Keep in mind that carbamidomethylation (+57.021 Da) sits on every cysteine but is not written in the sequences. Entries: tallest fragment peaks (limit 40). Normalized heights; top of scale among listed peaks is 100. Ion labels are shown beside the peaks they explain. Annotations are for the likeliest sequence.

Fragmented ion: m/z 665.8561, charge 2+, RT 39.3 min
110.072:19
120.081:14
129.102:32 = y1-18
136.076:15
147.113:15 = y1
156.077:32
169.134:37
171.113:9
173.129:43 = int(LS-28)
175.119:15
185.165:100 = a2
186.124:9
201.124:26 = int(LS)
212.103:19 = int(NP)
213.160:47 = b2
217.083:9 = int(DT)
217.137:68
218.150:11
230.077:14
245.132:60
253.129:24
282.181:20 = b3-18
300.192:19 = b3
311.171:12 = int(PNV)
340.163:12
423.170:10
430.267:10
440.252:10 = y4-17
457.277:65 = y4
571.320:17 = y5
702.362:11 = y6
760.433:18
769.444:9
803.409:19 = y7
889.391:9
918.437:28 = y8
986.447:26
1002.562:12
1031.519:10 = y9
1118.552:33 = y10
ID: VLSLDTMNPNVK, probability 99%
Chemical formula: C57H99N15O19S
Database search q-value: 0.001
Measured neutral mass: 1329.698 Da
Order not shown by the fragments: V1-L2, P9-V11

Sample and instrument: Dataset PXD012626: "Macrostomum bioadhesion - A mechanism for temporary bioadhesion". The biological source of the sample is Macrostomum lignano. Recorded for this sample: strain: DV1; material: tail tissue; extract: deglycosylated. Digestion of the proteins employed trypsin. Mass spectrometer Q Exactive, fragmentation HCD.